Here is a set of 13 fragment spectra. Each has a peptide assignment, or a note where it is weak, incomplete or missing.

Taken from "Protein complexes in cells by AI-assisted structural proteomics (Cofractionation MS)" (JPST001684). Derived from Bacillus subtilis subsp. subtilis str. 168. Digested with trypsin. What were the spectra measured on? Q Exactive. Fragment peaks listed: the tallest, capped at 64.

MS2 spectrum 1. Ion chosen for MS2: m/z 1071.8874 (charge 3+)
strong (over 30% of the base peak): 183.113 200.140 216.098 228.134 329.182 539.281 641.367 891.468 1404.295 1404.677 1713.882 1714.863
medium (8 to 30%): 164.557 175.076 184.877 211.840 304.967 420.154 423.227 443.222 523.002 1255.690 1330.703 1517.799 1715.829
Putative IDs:
* QVSQLISSNMIDLAPVITHQFPLEEFEK [0.60]
Observed mass: 3212.640 Da
Annotated peaks: {"423.227": "y(3)+ +FEK", "1404.677": "y(11)+", "1713.882": "y(14)+ +PVI", "228.134": "b(2)+ +QV", "443.222": "b(4)+ +SQ", "539.281": "b(5)-NH3+", "200.140": "a(2)+", "329.182": "internal SQL", "420.154": "internal SSNM"}

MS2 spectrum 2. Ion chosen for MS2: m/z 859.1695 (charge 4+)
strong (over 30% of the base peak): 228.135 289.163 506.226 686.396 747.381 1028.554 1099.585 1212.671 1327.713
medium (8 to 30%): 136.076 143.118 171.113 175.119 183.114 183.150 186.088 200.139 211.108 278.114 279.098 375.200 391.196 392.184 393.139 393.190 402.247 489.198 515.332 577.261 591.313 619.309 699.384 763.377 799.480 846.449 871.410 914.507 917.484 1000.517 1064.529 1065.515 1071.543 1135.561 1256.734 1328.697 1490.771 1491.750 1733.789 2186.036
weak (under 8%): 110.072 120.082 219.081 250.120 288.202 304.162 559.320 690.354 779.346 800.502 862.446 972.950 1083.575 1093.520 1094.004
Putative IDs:
* TPGHPEFGHTAGVDATTGPLGQGIAM[Oxidation]AVGMAIAER [0.90]
Chemical formula: C147H233N43O48S2
Bonds covered: 13 of 34
Protein match: Transketolase (tkt, P45694)
Observed mass: 3432.649 Da
Order taken from the database: T1-H4, P5-G18, P19-G23, A31-I32
Annotated peaks: {"175.119": "y(1)+ +R", "304.162": "y(2)+ +E", "375.200": "y(3)+ +A", "559.320": "y(5)+ +AI", "690.354": "y(6)+ +M", "747.381": "y(7)+ +G", "846.449": "y(8)+ +V", "917.484": "y(9)+ +A", "1064.529": "y(10)+ +M[Oxidation]", "1135.561": "y(11)+ +A", "393.190": "b(4)+", "1733.789": "b(18)+", "2186.036": "b(23)+", "1093.520": "b(23)++", "171.113": "a(2)+", "228.135": "a(3)+", "110.072": "imm(H)", "120.082": "imm(F)"}

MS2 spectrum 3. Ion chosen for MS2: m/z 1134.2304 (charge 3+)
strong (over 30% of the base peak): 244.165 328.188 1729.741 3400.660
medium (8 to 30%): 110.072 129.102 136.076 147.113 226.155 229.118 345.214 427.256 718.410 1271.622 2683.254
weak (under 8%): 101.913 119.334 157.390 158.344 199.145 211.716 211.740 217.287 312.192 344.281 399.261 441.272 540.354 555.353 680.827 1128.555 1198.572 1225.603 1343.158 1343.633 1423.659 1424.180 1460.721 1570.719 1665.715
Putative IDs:
* EDERSPLGYELAVTDIEVIHEATDYPITPK [0.90]
Chemical formula: C151H234N36O53
Bonds covered: 8 of 29
Protein match: Asparagine--tRNA ligase (asnS, P39772)
Observed mass: 3399.669 Da
Order taken from the database: E1-A12, V13-I19, H20-E21, A22-D24, P26-I27
Annotated peaks: {"147.113": "y(1)+ +K", "244.165": "y(2)+ +P", "345.214": "y(3)+ +T", "555.353": "y(5)+ +PI", "718.410": "y(6)+ +Y", "1271.622": "y(11)+", "680.827": "b(12)++", "1198.572": "b(21)++", "2683.254": "b(24)+ +ATD", "1423.659": "b(25)++ +Y", "129.102": "y(1)-H2O+", "226.155": "y(2)-H2O+", "328.188": "y(3)-NH3+", "441.272": "y(4)-NH3+", "1343.633": "b(12)-NH3+", "1225.603": "b(22)-NH3++", "1128.555": "precursor-NH3+++", "3400.660": "precursor+", "229.118": "internal DI", "312.192": "internal PIT", "110.072": "imm(H)", "136.076": "imm(Y)"}

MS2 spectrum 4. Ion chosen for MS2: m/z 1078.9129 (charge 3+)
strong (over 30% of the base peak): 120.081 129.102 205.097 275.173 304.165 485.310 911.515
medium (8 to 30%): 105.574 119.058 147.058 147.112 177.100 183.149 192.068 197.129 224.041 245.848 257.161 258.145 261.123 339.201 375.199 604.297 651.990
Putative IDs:
* GFVAQTYDKPTVLC[+71.0371]FVNQLKPESLPLQK [0.90]
Protein match: Aminodeoxychorismate lyase (pabC, P28821)
Observed mass: 3233.717 Da
Annotated peaks: {"147.112": "y(1)+ +K", "275.173": "y(2)+ +Q", "485.310": "y(4)+ +PL", "911.515": "y(8)+", "205.097": "b(2)+ +GF", "304.165": "b(3)+ +V", "375.199": "b(4)+ +A", "129.102": "y(1)-H2O+", "257.161": "y(2)-H2O+", "258.145": "y(2)-NH3+", "177.100": "a(2)+", "339.201": "internal PLQ", "120.081": "imm(F)"}

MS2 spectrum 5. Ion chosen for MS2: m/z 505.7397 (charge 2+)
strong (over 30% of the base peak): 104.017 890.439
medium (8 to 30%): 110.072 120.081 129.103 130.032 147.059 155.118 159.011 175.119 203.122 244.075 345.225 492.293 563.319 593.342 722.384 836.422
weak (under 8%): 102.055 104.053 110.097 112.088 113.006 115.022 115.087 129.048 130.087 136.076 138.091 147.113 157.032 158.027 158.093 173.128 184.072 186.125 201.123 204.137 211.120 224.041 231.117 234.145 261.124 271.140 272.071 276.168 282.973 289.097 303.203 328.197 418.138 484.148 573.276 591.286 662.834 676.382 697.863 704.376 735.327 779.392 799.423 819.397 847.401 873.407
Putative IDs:
* C[+71.0371]NETFGLR [0.90]
Protein match: Queuine tRNA-ribosyltransferase (tgt, O32053)
Observed mass: 1009.465 Da
Annotated peaks: {"175.119": "y(1)+ +R", "345.225": "y(3)+ +GL", "492.293": "y(4)+ +F", "593.342": "y(5)+ +T", "722.384": "y(6)+ +E", "836.422": "y(7)+ +N", "289.097": "b(2)+ +C[+71.0371]N", "418.138": "b(3)+ +E", "158.093": "y(1)-NH3+", "328.197": "y(3)-NH3+", "704.376": "y(6)-H2O+", "819.397": "y(7)-NH3+", "272.071": "b(2)-NH3+", "147.059": "a(1)+", "102.055": "imm(E)", "112.088": "imm(R-NH3)", "120.081": "imm(F)"}

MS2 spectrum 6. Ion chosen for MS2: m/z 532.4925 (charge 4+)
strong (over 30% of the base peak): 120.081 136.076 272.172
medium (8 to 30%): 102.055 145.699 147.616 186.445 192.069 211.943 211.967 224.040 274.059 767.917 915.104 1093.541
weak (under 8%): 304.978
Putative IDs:
* FIC[+71.0371]DIYNPDGTPFEGDPR [0.60]
Observed mass: 2125.941 Da
Annotated peaks: {"272.172": "y(2)+ +PR", "102.055": "imm(E)", "120.081": "imm(F)", "136.076": "imm(Y)"}

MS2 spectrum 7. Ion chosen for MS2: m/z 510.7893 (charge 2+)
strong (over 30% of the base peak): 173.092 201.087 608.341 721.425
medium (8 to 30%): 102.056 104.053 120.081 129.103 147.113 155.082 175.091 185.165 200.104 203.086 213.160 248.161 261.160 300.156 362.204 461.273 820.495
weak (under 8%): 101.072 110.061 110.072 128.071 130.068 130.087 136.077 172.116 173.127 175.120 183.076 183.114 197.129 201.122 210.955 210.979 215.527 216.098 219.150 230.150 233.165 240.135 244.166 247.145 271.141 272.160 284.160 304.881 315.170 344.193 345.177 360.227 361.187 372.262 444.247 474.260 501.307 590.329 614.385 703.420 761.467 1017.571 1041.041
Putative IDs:
* AEVLFVNTK [0.99]
Chemical formula: C47H77N11O14
Bonds covered: 7 of 8
Protein match: Uncharacterized protein YdjI (ydjI, O34789)
Observed mass: 1019.564 Da
Order taken from the database: A1-E2
Annotated peaks: {"147.113": "y(1)+ +K", "248.161": "y(2)+ +T", "362.204": "y(3)+ +N", "461.273": "y(4)+ +V", "608.341": "y(5)+ +F", "721.425": "y(6)+ +L", "820.495": "y(7)+ +V", "201.087": "b(2)+ +AE", "300.156": "b(3)+ +V", "129.103": "y(1)-H2O+", "130.087": "y(1)-NH3+", "230.150": "y(2)-H2O+", "344.193": "y(3)-H2O+", "345.177": "y(3)-NH3+", "444.247": "y(4)-NH3+", "590.329": "y(5)-H2O+", "703.420": "y(6)-H2O+", "183.076": "b(2)-H2O+", "173.092": "a(2)+", "272.160": "a(3)+", "185.165": "internal VL-CO", "213.160": "internal VL", "216.098": "internal NT", "219.150": "internal FV-CO", "233.165": "internal LF-CO", "247.145": "internal FV", "261.160": "internal LF", "360.227": "internal VLF", "361.187": "internal FVN", "102.056": "imm(E)", "120.081": "imm(F)"}

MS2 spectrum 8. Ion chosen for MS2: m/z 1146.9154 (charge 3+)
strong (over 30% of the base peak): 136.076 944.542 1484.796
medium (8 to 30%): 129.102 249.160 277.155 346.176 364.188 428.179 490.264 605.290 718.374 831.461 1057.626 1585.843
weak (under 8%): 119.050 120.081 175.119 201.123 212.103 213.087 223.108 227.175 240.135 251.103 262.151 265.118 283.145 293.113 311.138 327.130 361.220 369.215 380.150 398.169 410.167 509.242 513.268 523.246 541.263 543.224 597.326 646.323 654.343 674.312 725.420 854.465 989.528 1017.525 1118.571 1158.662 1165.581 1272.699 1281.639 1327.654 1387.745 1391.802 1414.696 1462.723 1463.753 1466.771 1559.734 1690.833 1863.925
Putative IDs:
* YLSYFYEKPASLLDYTPDNTLLILDEVSR [0.99]
Chemical formula: C160H240N34O50
Bonds covered: 17 of 28
Protein match: Transcription-repair-coupling factor (mfd, P37474)
Observed mass: 3437.724 Da
Order taken from the database: Y1-L2, Y4-L12, D18-T20
Annotated peaks: {"175.119": "y(1)+ +R", "262.151": "y(2)+ +S", "361.220": "y(3)+ +V", "490.264": "y(4)+ +E", "605.290": "y(5)+ +D", "718.374": "y(6)+ +L", "831.461": "y(7)+ +I", "944.542": "y(8)+ +L", "1057.626": "y(9)+ +L", "1387.745": "y(12)+ +DNT", "1484.796": "y(13)+ +P", "1585.843": "y(14)+ +T", "1863.925": "y(16)+ +DY", "277.155": "b(2)+ +YL", "364.188": "b(3)+ +S", "1462.723": "b(12)+", "1690.833": "b(14)+ +LD", "346.176": "b(3)-H2O+", "509.242": "b(4)-H2O+", "249.160": "a(2)+", "201.123": "internal LS", "213.087": "internal PD", "223.108": "internal SY-CO", "227.175": "internal LL", "251.103": "internal SY", "265.118": "internal YT", "283.145": "internal YF-CO", "293.113": "internal YE", "311.138": "internal YF", "327.130": "internal PDN", "369.215": "internal PASL", "398.169": "internal SYF", "428.179": "internal TPDN", "541.263": "internal PDNTL", "597.326": "internal PASLLD", "654.343": "internal PDNTLL", "120.081": "imm(F)", "136.076": "imm(Y)"}

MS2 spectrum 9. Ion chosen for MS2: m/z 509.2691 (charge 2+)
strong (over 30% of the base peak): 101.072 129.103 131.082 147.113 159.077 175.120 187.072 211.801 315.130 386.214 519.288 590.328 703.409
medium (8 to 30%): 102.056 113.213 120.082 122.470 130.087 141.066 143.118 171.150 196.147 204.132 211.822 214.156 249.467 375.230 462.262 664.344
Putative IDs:
* GEQIAGSSIR [0.99]
Chemical formula: C41H72N14O16
Bonds covered: 7 of 9
Protein match: Putative cysteine desulfurase IscS 2 (iscS2, O34874)
Observed mass: 1016.524 Da
Order taken from the database: G1-E2, S8-I9
Annotated peaks: {"175.120": "y(1)+ +R", "375.230": "y(3)+ +SI", "462.262": "y(4)+ +S", "519.288": "y(5)+ +G", "590.328": "y(6)+ +A", "703.409": "y(7)+ +I", "187.072": "b(2)+ +GE", "315.130": "b(3)+ +Q", "159.077": "a(2)+", "101.072": "imm(Q)", "102.056": "imm(E)"}

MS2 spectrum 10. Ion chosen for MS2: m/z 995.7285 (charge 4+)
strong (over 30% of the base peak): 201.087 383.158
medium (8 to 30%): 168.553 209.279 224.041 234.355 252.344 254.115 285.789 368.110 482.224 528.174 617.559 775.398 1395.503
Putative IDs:
* [-17.0265]-QAAEVC[+71.0371]GGGGGGRPDMAQAGGKQPEKLEEALASVEDWVK [0.60]
Observed mass: 3978.885 Da
Annotated peaks: {"775.398": "y(6)+", "254.115": "b(3)+ +[-17.0265]-QAA", "383.158": "b(4)+ +E", "482.224": "b(5)+ +V"}

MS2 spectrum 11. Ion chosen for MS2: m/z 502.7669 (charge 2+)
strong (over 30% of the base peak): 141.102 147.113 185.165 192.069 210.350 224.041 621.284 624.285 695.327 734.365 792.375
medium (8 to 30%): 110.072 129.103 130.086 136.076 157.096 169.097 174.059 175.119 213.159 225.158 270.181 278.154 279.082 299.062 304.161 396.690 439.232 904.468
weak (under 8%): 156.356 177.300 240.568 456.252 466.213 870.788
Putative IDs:
* LVPAGTGMMK [0.99]
Chemical formula: C43H77N11O12S2
Bonds covered: 6 of 9
Protein match: DNA-directed RNA polymerase subunit beta' (rpoC, P37871)
Observed mass: 1003.519 Da
Order taken from the database: L1-V2, G5-T6, G7-M8
Annotated peaks: {"147.113": "y(1)+ +K", "278.154": "y(2)+ +M", "466.213": "y(4)+ +GM", "624.285": "y(6)+ +GT", "695.327": "y(7)+ +A", "792.375": "y(8)+ +P", "396.690": "y(8)++", "213.159": "b(2)+ +LV", "129.103": "y(1)-H2O+", "130.086": "y(1)-NH3+", "185.165": "a(2)+"}

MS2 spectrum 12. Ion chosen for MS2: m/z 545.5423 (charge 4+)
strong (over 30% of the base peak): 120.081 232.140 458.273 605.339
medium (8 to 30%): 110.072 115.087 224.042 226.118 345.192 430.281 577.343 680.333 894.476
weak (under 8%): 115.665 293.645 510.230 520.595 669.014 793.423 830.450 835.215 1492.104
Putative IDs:
* RSTIFPQFIGHTIAVYDGR via the M+1 peak [0.90]
Chemical formula: C100H152N28O27
Bonds covered: 9 of 18
Observed mass: 2178.140 Da (M+1 peak)
Order taken from the database: R1-T3, P6-Q7, F8-H11, A14-V15, Y16-D17, G18-R19
Annotated peaks: {"232.140": "y(2)+ +GR", "510.230": "y(4)+ +YD", "680.333": "y(6)+ +AV", "793.423": "y(7)+ +I", "894.476": "y(8)+ +T", "345.192": "b(3)+ +RST", "458.273": "b(4)+ +I", "605.339": "b(5)+ +F", "830.450": "b(7)+ +PQ", "577.343": "a(5)+", "226.118": "internal PQ", "110.072": "imm(H)", "120.081": "imm(F)"}

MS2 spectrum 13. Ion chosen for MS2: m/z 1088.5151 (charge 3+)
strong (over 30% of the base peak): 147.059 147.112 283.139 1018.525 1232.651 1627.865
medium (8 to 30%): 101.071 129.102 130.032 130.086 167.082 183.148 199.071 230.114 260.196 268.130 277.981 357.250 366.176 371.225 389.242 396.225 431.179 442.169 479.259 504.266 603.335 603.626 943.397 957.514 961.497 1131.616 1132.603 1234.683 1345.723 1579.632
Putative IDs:
* VDTQSDESVDTC[+71.0371]PSTPGQLTLGNMLVDELK [0.90]
Protein match: Peptidase T (pepT, P55179)
Observed mass: 3262.523 Da
Annotated peaks: {"147.112": "y(1)+ +K", "260.196": "y(2)+ +L", "389.242": "y(3)+ +E", "504.266": "y(4)+ +D", "603.335": "y(5)+ +V", "961.497": "y(8)+ +NML", "1018.525": "y(9)+ +G", "1131.616": "y(10)+ +L", "1232.651": "y(11)+ +T", "1345.723": "y(12)+ +L", "1627.865": "y(15)+ +PGQ", "129.102": "y(1)-H2O+", "130.086": "y(1)-NH3+", "371.225": "y(3)-H2O+", "943.397": "b(9)-H2O+", "230.114": "internal TQ", "283.139": "internal PGQ", "396.225": "internal PGQL", "431.179": "internal DESV", "101.071": "imm(Q)"}